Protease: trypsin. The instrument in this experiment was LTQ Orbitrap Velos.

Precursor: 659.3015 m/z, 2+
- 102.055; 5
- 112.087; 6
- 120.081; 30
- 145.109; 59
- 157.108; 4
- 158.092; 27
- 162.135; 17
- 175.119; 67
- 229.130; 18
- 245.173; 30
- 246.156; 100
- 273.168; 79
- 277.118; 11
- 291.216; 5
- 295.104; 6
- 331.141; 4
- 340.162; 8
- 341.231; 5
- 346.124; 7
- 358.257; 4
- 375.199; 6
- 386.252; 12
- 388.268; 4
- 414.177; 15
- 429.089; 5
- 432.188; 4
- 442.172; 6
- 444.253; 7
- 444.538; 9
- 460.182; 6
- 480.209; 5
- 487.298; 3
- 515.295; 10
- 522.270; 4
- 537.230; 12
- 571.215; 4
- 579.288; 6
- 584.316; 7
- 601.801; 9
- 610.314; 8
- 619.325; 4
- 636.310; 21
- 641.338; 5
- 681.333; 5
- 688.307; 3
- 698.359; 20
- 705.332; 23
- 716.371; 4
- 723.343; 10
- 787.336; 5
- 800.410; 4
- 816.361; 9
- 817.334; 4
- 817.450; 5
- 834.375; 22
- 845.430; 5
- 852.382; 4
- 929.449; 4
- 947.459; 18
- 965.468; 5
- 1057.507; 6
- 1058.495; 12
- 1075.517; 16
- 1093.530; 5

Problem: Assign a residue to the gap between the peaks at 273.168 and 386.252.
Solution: That is a gap of 113.084, so it matches leucine or isoleucine (L/I) (residue mass 113.084).

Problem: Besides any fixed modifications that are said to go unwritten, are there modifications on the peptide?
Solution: Yes, specifically an iTRAQ 4-plex tag on the N-terminus and phosphorylation on S4.

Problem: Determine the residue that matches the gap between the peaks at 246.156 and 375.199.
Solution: Observed difference: 129.043. Matching residue: glutamate (E). Residue mass: 129.043.

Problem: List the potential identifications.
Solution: [iTRAQ4plex]-QLES[Phospho]GGFEAR - 0.99

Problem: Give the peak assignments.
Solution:
102.055: imm(E)
112.087: imm(R-NH3)
120.081: imm(F)
145.109: intact tag
157.108: y1-H2O
158.092: y1-NH3
175.119: y1
229.130: y2-NH3
245.173: a1
246.156: y2
273.168: b1
277.118: internal FE
358.257: a2
375.199: y3
386.252: b2
487.298: a3
515.295: b3
522.270: y4
579.288: y5
584.316: b4-H3PO4
610.314: precursor-H3PO4++
636.310: y6
641.338: b5-H3PO4
698.359: b6-H3PO4
705.332: y7-H3PO4
834.375: y8-H3PO4
845.430: b7-H3PO4
947.459: y9-H3PO4

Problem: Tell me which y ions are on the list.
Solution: y1, y2, y3, y4, y5 and y6.

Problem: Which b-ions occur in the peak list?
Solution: b1, b2 and b3.

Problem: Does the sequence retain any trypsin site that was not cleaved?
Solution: No.

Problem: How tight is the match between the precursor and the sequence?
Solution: Calculated m/z: 659.3015; error: +0.1 ppm.